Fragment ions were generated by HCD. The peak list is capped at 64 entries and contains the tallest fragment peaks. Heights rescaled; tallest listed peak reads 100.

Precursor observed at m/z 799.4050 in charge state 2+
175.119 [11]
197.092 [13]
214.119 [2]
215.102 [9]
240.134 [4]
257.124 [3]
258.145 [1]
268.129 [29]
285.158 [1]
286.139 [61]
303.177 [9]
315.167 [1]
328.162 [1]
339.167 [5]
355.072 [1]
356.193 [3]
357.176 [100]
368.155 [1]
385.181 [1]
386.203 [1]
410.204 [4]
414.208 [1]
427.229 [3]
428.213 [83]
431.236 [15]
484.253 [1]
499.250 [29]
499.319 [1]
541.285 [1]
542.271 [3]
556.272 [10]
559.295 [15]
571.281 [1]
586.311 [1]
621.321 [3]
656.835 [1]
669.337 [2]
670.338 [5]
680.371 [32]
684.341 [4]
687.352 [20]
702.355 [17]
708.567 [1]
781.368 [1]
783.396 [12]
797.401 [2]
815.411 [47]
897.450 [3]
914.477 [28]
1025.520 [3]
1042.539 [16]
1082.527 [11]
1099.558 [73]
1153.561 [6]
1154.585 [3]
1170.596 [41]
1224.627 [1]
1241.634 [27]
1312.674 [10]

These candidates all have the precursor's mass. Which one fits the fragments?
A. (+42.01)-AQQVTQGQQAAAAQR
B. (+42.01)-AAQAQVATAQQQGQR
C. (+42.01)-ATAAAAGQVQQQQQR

Answer: C, (+42.01)-ATAAAAGQVQQQQQR. Count the b and y ions that match: 4 for A, 4 for B and 21 for C.

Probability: 99%
Labelled peaks: [(175.119, "y1+"), (197.092, "b2-H2O+"), (214.119, "int. AAA"), (215.102, "b2+"), (257.124, "int. QQ"), (258.145, "a3+"), (268.129, "b3-H2O+"), (286.139, "b3+"), (303.177, "y2+"), (315.167, "int. TAAA"), (328.162, "int. AAGQ"), (339.167, "b4-H2O+"), (356.193, "int. QVQ"), (357.176, "b4+"), (385.181, "int. QQQ"), (410.204, "b5-H2O+"), (414.208, "y3-NH3+"), (428.213, "b5+"), (431.236, "y3+"), (484.253, "int. QVQQ"), (499.250, "b6+"), (541.285, "y4-H2O+"), (542.271, "y4-NH3+"), (556.272, "b7+"), (559.295, "y4+"), (621.321, "y11++"), (656.835, "y12++"), (687.352, "y5+"), (783.396, "b9+"), (815.411, "y6+"), (897.450, "y7-NH3+"), (914.477, "y7+"), (1025.520, "y8-NH3+"), (1042.539, "y8+"), (1082.527, "y9-NH3+"), (1099.558, "y9+"), (1153.561, "y10-NH3+"), (1170.596, "y10+"), (1241.634, "y11+"), (1312.674, "y12+")]